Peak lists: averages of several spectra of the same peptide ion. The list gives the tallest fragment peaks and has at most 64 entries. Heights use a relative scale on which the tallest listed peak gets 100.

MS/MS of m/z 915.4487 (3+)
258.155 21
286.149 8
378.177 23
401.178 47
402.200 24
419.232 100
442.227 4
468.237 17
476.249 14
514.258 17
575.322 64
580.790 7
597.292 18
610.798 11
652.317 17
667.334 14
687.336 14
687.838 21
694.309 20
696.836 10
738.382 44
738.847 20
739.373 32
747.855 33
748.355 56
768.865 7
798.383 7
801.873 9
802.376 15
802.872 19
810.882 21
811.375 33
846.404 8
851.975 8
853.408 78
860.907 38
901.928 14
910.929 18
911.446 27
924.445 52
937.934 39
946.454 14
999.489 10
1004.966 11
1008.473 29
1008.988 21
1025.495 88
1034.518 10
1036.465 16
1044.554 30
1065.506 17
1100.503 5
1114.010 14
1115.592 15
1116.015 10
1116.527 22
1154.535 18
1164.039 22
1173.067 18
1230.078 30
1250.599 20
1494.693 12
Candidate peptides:
#1 VWDLTNPVHSTPESGVTADYGVPFR 99%
Elemental formula: C124H182N32O39
Ion assignments: a2 (258.155) | b2 (286.149) | b3 (401.178) | y3-NH3 (402.200) | y3 (419.232) | b4 (514.258) | y5 (575.322) | b5-H2O (597.292) | y6 (738.382) | b13 2+ (738.847) | y6 isotope (739.373) | y14 2+ (747.855) | y14 2+ isotope (748.355) | y15 2+ (798.383) | b15-H2O 2+ (801.873) | b15-NH3 2+ (802.376) | b15-NH3 2+ isotope (802.872) | b15 2+ (810.882) | b15 2+ isotope (811.375) | y7 (853.408) | b17-H2O 2+ (901.928) | b17 2+ (910.929) | y8 (924.445) | b18-NH3 2+ (937.934) | b18 2+ (946.454) | y19-H2O 2+ (999.489) | y19 2+ (1008.473) | y19 2+ isotope (1008.988) | y9 (1025.495) | y20 2+ (1065.506) | b21 2+ (1114.010) | y21 2+ (1116.015) | y21 2+ isotope (1116.527) | b22-H2O 2+ (1154.535) | y22-NH3 2+ (1164.039) | y23 2+ (1230.078) | b11 (1250.599) | y14 (1494.693)

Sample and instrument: The sample was taken from Zea mays. Dissociation method: CID.